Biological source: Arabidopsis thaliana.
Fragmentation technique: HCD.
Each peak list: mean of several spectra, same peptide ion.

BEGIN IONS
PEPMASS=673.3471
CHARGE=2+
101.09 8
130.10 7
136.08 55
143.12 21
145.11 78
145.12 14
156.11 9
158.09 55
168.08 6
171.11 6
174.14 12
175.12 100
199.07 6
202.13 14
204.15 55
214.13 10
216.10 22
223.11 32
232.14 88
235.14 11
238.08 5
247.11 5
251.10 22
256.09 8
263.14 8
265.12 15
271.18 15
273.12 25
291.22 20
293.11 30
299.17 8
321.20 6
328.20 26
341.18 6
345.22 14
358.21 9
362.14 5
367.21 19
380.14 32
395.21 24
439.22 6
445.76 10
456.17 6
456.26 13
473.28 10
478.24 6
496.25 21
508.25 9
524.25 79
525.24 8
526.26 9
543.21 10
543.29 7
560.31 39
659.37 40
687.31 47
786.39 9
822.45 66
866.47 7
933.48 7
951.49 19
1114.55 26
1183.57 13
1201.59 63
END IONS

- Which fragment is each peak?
  y1 175.12; y3 345.22; y4 473.28; y5 560.31; y7 822.45; y8 951.49; y9 1114.55; b1 232.14; b2 395.21; b3 524.25; b4 687.31; b5 786.39; y1-NH3 158.09; y2-NH3 271.18; y3-NH3 328.20; y4-NH3 456.26; y5-NH3 543.29; y8-H2O 933.48; a1 204.15; a2 367.21; a3 496.25; int GL-CO 143.12; int GL 171.11; int SQ 216.10; int YV-CO 235.14; int YV 263.14; int YE-CO 265.12; int SQG 273.12; int YE 293.11; int QGL 299.17; int YEY 456.17; imm(Y) 136.08; intact tag 145.11

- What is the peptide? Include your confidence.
    (+144.10)-SYEYVSQGLR	secure

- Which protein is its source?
  Ribulose bisphosphate carboxylase/oxygenase activase, chloroplastic (RCA, P10896), residues 111 to 120.